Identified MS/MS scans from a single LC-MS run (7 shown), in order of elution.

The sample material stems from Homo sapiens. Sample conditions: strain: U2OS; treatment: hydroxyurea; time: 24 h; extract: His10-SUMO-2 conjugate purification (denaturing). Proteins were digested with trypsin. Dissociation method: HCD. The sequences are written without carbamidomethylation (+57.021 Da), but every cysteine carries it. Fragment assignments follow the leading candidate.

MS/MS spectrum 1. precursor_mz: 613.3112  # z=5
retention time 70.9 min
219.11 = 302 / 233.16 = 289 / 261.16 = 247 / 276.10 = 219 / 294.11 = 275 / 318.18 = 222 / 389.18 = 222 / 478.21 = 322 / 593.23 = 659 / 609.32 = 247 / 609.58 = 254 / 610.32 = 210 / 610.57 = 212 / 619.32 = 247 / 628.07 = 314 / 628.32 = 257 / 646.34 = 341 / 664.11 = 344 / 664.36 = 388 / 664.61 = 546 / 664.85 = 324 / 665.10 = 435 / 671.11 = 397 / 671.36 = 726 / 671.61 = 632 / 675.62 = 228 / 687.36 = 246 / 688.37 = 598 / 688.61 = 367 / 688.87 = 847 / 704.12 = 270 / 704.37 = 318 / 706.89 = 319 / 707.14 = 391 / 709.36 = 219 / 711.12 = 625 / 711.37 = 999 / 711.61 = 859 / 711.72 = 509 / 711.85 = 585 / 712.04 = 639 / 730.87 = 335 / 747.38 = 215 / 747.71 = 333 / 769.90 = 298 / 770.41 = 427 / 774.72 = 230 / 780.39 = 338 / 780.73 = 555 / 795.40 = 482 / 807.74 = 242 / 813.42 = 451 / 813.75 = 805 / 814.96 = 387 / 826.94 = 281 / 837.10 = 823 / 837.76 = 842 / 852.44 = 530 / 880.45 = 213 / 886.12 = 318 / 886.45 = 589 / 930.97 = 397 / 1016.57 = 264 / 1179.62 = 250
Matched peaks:
- 1016.57: y8+
- 1179.62: y9+
- 687.36: y11++
- 730.87: y12++
- 795.40: y13++
- 930.97: y16++
- 709.36: y18+++
- 747.38: y19+++
- 780.39: y20+++
- 813.42: y21+++
- 837.10: y22+++
- 886.12: y23+++
- 294.11: b2+
- 276.10: b2-H2O+
- 389.18: b3-H2O+
- 747.71: y19+++ isotope
- 780.73: y20+++ isotope
- 813.75: y21+++ isotope
- 886.45: y23+++ isotope
Suggested sequence: [Carbamyl]-YSLFAVVNHQGTLESGHYTSFIRQHK
P(correct): 99%

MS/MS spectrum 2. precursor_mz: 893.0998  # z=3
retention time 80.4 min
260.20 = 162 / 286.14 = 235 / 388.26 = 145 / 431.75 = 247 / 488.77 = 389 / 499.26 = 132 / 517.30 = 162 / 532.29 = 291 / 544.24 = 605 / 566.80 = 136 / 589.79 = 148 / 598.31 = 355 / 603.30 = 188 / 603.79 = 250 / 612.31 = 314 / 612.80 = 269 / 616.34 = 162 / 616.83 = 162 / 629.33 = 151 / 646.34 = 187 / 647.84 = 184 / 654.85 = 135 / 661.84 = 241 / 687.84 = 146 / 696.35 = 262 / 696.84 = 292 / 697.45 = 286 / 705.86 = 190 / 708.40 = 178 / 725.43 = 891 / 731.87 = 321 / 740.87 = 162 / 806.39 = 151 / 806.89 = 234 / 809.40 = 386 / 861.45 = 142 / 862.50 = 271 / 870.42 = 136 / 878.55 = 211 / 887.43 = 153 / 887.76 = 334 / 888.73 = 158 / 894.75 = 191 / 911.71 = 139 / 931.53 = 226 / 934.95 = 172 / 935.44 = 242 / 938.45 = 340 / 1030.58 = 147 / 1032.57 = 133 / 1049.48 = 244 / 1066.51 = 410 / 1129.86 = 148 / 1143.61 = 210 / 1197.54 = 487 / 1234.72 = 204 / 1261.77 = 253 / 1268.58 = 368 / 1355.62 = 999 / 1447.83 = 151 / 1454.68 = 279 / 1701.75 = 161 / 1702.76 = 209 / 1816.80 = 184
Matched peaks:
- 260.20: y2+
- 388.26: y3+
- 517.30: y4+
- 646.34: y5+
- 809.40: y6+
- 938.45: y7+
- 1066.51: y8+
- 1197.54: y9+
- 1268.58: y10+
- 1355.62: y11+
- 1454.68: y12+
- 1701.75: y14+
- 499.26: b4+
- 725.43: b6+
- 862.50: b7+
- 431.75: b7++
- 488.77: b8++
- 532.29: b9++
- 612.31: b10++
- 661.84: b11++
- 740.87: b13++
- 806.39: b14++
- 870.42: b15++
- 934.95: b16++
- 1049.48: y8-NH3+
- 708.40: b6-NH3+
- 603.30: b10-H2O++
- 603.79: b10-NH3++
- 696.35: b12-H2O++
- 696.84: b12-NH3++
- 731.87: b13-H2O++
- 887.43: precursor-NH3+++
- 806.89: b14++ isotope
- 1702.76: y14+ isotope
Suggested sequence: [Carbamyl]-RLGELIHNSCVSAMQEYEEQLK
P(correct): 99%

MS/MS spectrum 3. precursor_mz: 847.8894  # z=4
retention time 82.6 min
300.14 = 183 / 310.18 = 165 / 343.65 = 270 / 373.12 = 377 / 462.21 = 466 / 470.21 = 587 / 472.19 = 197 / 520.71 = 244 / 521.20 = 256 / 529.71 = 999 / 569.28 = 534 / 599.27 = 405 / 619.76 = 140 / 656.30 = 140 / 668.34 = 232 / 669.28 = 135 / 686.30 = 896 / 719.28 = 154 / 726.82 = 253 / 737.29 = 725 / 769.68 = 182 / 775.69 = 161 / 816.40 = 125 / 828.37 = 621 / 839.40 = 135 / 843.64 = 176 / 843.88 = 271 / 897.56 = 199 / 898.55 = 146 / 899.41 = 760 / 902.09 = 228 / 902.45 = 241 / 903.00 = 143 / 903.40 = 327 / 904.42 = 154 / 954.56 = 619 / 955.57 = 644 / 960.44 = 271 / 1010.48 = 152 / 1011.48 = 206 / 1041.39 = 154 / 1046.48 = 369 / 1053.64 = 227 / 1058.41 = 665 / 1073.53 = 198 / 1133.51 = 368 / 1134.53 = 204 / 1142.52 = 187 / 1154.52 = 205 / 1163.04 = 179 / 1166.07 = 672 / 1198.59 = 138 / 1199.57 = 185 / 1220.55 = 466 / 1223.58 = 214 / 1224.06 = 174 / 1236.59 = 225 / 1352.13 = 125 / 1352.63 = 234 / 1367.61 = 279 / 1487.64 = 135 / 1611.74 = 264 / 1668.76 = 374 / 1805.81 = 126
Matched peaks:
- 310.18: y2+
- 470.21: y3+
- 569.28: y4+
- 668.34: y5+
- 828.37: y6+
- 899.41: y7+
- 1046.48: y8+
- 1133.51: y9+
- 1220.55: y10+
- 1367.61: y11+
- 1611.74: y13+
- 1668.76: y14+
- 1805.81: y15+
- 903.40: y15++
- 1010.48: y17++
- 1166.07: y20++
- 1223.58: y21++
- 1352.13: y23++
- 462.21: b3+
- 599.27: b4+
- 300.14: b4++
- 686.30: b5+
- 343.65: b5++
- 472.19: b7++
- 1058.41: b8+
- 529.71: b8++
- 1011.48: b17++
- 669.28: b5-NH3+
- 1041.39: b8-NH3+
- 520.71: b8-H2O++
- 619.76: b10-H2O++
- 726.82: b12-H2O++
- 1163.04: b20-H2O++
- 843.64: precursor-NH3++++
- 373.12: internal PCD
- 521.20: b8-H2O++ isotope
- 843.88: precursor-NH3++++ isotope
- 1352.63: y23++ isotope
Suggested sequence: [Carbamyl]-RFDHSPCDPTITLHGPFFSSFACVVCYK
P(correct): 99%

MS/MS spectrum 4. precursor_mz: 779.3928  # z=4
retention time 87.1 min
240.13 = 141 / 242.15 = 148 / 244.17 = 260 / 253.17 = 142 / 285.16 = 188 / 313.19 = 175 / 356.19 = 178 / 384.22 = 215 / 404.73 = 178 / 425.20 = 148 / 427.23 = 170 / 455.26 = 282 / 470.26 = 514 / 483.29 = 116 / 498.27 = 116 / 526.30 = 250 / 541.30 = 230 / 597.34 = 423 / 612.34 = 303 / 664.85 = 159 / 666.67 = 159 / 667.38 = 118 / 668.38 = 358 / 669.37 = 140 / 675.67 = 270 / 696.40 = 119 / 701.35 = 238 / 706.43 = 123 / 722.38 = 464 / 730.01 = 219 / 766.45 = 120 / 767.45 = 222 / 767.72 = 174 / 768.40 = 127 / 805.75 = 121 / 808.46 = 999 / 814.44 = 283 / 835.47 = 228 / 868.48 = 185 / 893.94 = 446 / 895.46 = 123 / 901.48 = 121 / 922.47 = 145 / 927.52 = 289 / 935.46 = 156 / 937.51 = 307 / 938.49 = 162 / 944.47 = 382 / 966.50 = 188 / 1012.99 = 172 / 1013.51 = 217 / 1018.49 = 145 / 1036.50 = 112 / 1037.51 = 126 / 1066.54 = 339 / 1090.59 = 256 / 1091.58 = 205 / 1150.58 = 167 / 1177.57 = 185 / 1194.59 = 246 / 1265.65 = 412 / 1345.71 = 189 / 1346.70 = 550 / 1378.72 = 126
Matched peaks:
- 425.20: y3+
- 701.35: y5+
- 814.44: y6+
- 927.52: y7+
- 1090.59: y8+
- 664.85: y10++
- 1018.49: y16++
- 706.43: b6+
- 835.47: b7+
- 966.50: b8+
- 893.94: b15++
- 944.47: b16++
- 1012.99: b17++
- 675.67: b17+++
- 730.01: b18+++
- 767.72: b19+++
- 1345.71: b22++
- 455.26: y7-H2O++
- 1066.54: y17-NH3++
- 253.17: b2-NH3+
- 935.46: b16-H2O++
Suggested sequence: IRPLPEEMLSYARDDTHYLLYIYDK
P(correct): 90%

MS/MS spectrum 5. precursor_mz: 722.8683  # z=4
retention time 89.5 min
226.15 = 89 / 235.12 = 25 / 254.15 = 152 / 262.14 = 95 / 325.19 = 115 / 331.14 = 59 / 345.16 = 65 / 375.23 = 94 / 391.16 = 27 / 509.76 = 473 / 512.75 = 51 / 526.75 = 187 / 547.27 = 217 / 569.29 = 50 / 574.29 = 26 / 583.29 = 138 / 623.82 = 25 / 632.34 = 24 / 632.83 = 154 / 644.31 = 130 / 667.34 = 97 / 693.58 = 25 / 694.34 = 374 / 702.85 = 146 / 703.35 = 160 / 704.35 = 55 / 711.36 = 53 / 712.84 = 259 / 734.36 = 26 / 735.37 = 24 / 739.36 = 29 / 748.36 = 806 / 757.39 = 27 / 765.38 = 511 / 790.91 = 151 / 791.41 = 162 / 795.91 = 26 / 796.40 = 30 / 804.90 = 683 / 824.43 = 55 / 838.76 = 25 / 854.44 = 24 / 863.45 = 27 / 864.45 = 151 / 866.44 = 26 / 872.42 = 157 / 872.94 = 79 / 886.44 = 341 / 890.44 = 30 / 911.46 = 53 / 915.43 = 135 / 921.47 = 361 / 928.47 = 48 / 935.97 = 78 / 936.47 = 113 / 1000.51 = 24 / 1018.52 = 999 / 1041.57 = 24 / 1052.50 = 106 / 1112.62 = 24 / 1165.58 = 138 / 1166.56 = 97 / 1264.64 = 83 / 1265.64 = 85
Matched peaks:
- 262.14: y2+
- 375.23: y3+
- 547.27: y5+
- 694.34: y6+
- 765.38: y7+
- 864.45: y8+
- 921.47: y9+
- 1018.52: y10+
- 509.76: y10++
- 915.43: b8+
- 1052.50: b9+
- 526.75: b9++
- 1165.58: b10+
- 583.29: b10++
- 1264.64: b11+
- 632.83: b11++
- 712.84: b12++
- 748.36: b13++
- 804.90: b14++
- 886.44: b15++
- 935.97: b16++
- 1000.51: y10-H2O+
- 574.29: b10-H2O++
- 623.82: b11-H2O++
- 739.36: b13-H2O++
- 796.40: b14-NH3++
- 254.15: internal VPG
- 325.19: internal PGVA
- 331.14: internal VCA
- 345.16: internal CAL
- 391.16: internal AFGD
- 936.47: b16++ isotope
- 1265.64: b11+ isotope
Suggested sequence: ETDAGRWVHIVCALYVPGVAFGDIDK
P(correct): 99%

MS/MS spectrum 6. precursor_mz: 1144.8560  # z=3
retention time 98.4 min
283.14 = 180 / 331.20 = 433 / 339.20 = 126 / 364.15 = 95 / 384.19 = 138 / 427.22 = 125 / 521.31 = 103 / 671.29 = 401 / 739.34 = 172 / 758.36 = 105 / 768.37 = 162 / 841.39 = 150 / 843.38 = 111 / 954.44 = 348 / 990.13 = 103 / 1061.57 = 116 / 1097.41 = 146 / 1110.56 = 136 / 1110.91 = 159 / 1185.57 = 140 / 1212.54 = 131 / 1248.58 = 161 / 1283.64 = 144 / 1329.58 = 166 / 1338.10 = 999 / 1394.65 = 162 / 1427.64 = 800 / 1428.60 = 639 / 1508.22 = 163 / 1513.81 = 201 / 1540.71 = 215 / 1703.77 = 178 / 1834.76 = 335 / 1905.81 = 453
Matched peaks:
- 331.20: y3+
- 768.37: y7+
- 954.44: y8+
- 1212.54: y10+
- 1540.71: y13+
- 1703.77: y14+
- 1905.81: y16+
- 1338.10: y23++
- 1394.65: y24++
- 1427.64: b13+
- 843.38: y14-H2O++
- 1329.58: y23-NH3++
- 739.34: b7-H2O+
- 283.14: internal GPQ
- 339.20: internal PQL
- 384.19: internal TGPQ
- 427.22: internal LPES
- 671.29: internal PESLED
Suggested sequence: EMTGPQLPESLEDVAMYISQEEWGHQDPSK as its M+1 isotope
P(correct): 90%

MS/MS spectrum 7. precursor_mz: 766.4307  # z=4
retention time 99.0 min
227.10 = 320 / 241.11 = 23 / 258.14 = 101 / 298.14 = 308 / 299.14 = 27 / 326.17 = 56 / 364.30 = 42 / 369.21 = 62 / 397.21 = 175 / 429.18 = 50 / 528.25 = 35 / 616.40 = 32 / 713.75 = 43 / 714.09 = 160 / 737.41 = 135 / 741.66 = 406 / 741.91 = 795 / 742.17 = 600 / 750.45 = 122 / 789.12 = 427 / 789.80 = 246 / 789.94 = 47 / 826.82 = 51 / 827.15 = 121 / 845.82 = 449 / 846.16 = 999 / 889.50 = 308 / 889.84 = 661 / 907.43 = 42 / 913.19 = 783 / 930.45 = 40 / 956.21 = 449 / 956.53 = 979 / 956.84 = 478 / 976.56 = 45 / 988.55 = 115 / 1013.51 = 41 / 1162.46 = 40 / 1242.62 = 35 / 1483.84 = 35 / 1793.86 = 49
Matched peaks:
- 750.45: y12++
- 713.75: y18+++
- 789.12: y20+++
- 826.82: y21+++
- 845.82: y22+++
- 889.50: y23+++
- 913.19: y24+++
- 956.21: y25+++
- 988.55: y26+++
- 741.66: y26++++
- 326.17: b3+
- 397.21: b4+
- 528.25: b5+
- 976.56: y16-NH3++
- 369.21: a4+
- 298.14: internal PEA
- 429.18: internal PEAM
- 741.91: y26++++ isotope
- 742.17: y26++++ 2nd isotope
- 827.15: y21+++ isotope
- 846.16: y22+++ isotope
- 889.84: y23+++ isotope
Suggested sequence: VPEAMGLPEAVLRAEPLNLFRPFVLQR
P(correct): 90%